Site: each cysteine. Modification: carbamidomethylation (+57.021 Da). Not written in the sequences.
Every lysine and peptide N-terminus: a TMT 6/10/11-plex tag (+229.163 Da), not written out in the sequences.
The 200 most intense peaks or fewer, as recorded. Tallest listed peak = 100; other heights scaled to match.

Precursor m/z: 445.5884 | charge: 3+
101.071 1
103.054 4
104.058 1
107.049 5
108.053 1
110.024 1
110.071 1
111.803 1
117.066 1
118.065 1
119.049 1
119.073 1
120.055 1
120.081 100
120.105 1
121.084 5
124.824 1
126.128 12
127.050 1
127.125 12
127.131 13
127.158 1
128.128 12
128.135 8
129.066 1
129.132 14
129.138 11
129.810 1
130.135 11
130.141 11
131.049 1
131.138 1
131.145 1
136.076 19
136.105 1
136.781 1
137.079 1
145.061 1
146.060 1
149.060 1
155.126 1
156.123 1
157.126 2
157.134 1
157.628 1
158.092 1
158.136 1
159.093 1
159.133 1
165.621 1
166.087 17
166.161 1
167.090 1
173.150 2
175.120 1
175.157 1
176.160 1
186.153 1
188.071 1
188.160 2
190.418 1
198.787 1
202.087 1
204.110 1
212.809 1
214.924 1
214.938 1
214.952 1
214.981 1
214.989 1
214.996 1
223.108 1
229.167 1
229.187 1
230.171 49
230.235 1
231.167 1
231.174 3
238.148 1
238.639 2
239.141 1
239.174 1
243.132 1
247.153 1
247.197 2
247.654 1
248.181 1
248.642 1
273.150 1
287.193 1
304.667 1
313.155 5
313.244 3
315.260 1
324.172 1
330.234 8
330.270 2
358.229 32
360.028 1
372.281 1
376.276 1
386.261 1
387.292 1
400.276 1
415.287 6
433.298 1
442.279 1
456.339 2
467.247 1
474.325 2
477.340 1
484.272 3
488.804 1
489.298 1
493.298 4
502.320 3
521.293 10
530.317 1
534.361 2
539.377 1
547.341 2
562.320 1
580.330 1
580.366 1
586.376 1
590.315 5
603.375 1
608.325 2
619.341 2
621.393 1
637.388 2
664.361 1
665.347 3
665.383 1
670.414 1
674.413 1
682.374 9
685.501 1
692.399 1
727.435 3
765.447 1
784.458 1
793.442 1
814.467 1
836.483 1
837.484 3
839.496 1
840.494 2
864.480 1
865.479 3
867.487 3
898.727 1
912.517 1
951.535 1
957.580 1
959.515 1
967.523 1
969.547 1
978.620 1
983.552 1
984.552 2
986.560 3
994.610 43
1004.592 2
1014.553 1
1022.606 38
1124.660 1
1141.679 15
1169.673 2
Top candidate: QYSGKFF
How sure: 99%
Competing matches: none
Mods: only the fixed ones; Calculated mass: 1333.7436 Da; Error: -0.2 ppm; Explained intensity: 81%; Bonds covered: 6 of 6; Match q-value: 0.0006; Protein's organism: Homo sapiens
Peak identities:
* 101.071 = imm Q
* 117.066 = int(SG-CO)
* 120.081 = imm F
* 121.084 = imm F isotope
* 126.128 = tag reporter
* 127.050 = int(SG-H2O)
* 127.125 = tag reporter
* 127.131 = tag reporter
* 128.128 = tag reporter
* 128.135 = tag reporter
* 129.132 = tag reporter
* 129.138 = tag reporter
* 130.135 = tag reporter
* 130.141 = tag reporter
* 131.138 = tag reporter
* 131.145 = tag reporter
* 136.076 = imm Y
* 137.079 = imm Y isotope
* 145.061 = int(SG)
* 166.087 = y1
* 167.090 = y1 isotope
* 230.171 = cleaved tag
* 231.174 = cleaved tag isotope
* 313.155 = y2
* 330.234 = a1
* 358.229 = b1
* 387.292 = int(GK-CO)
* 415.287 = int(GK)
* 493.298 = a2
* 502.320 = int(SGK)
* 521.293 = b2
* 580.330 = a3
* 590.315 = b3-H2O
* 608.325 = b3
* 665.347 = b4
* 665.383 = int(YSGK)
* 670.414 = y3
* 727.435 = y4
* 814.467 = y5
* 959.515 = y6-H2O
* 994.610 = a5
* 1004.592 = b5-H2O
* 1022.606 = b5
* 1141.679 = a6
* 1169.673 = b6

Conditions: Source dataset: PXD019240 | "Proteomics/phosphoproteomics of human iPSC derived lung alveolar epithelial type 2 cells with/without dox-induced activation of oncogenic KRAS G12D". Source organism: Homo sapiens. Conditions of this sample: strain: iPSC line with NKX2-1 GFP and SFTPC tdTomato reporters; material: iPSC-derived alveolar epithelial type 2 cells; genotype: doxycycline-inducible KRAS G12D in AAVS1; extract: whole proteome; tmt mix: doxycycline vs vehicle. The proteins underwent trypsin digestion. Measurements were performed with Q Exactive HF-X as the instrument. Peaks come from MaxQuant's processed lists, in which most multiply charged fragments are given as 1+.